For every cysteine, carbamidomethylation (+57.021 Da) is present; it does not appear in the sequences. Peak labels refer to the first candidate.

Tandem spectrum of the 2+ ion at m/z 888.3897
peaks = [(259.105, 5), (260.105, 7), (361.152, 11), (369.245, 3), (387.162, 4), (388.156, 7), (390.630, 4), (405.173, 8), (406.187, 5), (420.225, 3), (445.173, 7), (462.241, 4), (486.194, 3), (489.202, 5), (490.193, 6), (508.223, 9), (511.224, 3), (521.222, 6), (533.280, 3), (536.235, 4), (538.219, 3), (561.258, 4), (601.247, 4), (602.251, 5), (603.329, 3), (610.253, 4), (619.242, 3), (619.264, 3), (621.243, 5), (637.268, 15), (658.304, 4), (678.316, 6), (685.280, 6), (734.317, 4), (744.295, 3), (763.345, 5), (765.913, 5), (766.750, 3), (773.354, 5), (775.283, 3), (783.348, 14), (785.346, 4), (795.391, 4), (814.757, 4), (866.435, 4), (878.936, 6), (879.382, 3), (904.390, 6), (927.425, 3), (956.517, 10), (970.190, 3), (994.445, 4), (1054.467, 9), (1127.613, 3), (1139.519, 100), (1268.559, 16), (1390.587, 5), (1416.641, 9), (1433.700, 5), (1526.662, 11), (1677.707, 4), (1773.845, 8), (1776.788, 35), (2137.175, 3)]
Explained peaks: y10 = 1139.519 | y11 = 1268.559 | b5 = 637.268 | y6 = 783.348 | y13-NH3 = 1526.662 | b3 = 361.152 | b4 = 508.223 | int. MQ = 260.105 | b8-H2O = 904.390 | y3 = 406.187 | y13-H2O(2+) = 763.345 | y10-H2O(2+) = 561.258 | b6 = 734.317 | parent-H2O(2+) = 879.382 | b5-H2O = 619.264
Match: TMQFEPSTAVYDACR 99%
Modified residues: only the fixed ones
Precursor mass error: -0.3 ppm
Intensity explained: 45%
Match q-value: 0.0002
Protein: Talin-2 (TLN2, Q9Y4G6)
Protein positions: 18-32
Protein's organism: Homo sapiens
Order taken from the database: T1-Q3, S7-A9, V10-D12, A13-R15

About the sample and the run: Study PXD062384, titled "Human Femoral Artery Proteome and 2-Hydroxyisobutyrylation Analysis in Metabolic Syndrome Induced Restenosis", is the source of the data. Sampled organism(s): Homo sapiens. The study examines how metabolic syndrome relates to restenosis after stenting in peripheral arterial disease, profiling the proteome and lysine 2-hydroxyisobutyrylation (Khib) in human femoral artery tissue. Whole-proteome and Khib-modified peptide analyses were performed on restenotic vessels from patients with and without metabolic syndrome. The protein sample was treated with trypsin for digestion. Instrument for these spectra: timsTOF Pro. Where isotope peaks gave a fragment's charge, it was converted to its singly charged m/z.